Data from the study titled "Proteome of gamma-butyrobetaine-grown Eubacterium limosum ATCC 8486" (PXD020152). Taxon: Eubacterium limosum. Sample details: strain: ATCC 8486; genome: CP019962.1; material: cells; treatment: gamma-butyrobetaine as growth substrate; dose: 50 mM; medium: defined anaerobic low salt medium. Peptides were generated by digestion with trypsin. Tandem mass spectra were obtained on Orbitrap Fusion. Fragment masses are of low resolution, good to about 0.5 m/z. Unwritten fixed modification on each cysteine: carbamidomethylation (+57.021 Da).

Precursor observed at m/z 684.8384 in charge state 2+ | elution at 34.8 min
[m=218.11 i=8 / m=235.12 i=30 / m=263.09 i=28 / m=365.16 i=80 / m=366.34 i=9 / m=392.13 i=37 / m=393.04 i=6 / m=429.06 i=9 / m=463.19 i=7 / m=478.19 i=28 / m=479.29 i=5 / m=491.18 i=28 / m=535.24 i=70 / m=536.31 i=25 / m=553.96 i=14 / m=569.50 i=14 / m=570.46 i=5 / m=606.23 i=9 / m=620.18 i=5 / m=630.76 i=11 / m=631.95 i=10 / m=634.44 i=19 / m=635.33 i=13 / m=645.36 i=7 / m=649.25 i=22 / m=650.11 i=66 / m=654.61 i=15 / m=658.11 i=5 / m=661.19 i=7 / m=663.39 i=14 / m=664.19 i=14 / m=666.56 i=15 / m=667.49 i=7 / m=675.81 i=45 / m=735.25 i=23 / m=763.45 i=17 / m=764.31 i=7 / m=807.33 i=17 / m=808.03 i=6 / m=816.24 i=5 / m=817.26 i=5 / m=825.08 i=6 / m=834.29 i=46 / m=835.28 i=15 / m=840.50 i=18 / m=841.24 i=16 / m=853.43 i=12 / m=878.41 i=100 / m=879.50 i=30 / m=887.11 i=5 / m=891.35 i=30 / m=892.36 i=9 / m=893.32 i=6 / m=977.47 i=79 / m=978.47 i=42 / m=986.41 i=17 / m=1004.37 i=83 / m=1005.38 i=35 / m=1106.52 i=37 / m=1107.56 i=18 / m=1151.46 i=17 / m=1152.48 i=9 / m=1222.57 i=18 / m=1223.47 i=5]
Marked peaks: 218.11 = y(2) +AK | 365.16 = y(3) +F | 478.19 = y(4) +I | 535.24 = y(5) +G | 634.44 = y(6) +V | 763.45 = y(7) +E | 878.41 = y(8) +D | 977.47 = y(9) +V | 1106.52 = y(10) +E | 553.96 = y(10)++ | 263.09 = b(2) +DF | 392.13 = b(3) +E | 491.18 = b(4) +V | 606.23 = b(5) +D | 735.25 = b(6) +E | 834.29 = b(7) +V | 891.35 = b(8) +G | 1004.37 = b(9) +I | 1151.46 = b(10) +F | 1222.57 = b(11) +A | 816.24 = b(7)-H2O | 817.26 = b(7)-NH3 | 986.41 = b(9)-H2O | 235.12 = a(2) | 463.19 = a(4) | 675.81 = prec-H2O++ | 366.34 = y(3) isotope | 393.04 = b(3) isotope | 479.29 = y(4) isotope | 536.31 = y(5) isotope | 764.31 = y(7) isotope | 835.28 = b(7) isotope | 879.50 = y(8) isotope | 892.36 = b(8) isotope | 978.47 = y(9) isotope | 1005.38 = b(9) isotope | 1107.56 = y(10) isotope | 1152.48 = b(10) isotope | 1223.47 = b(11) isotope
Candidates:
- DFEVDEVGIFAK - 99%
Modified residues: none
Share of listed intensity explained: 77%
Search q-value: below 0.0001
Taxon: Eubacterium limosum
Order not shown by the fragments: D1-F2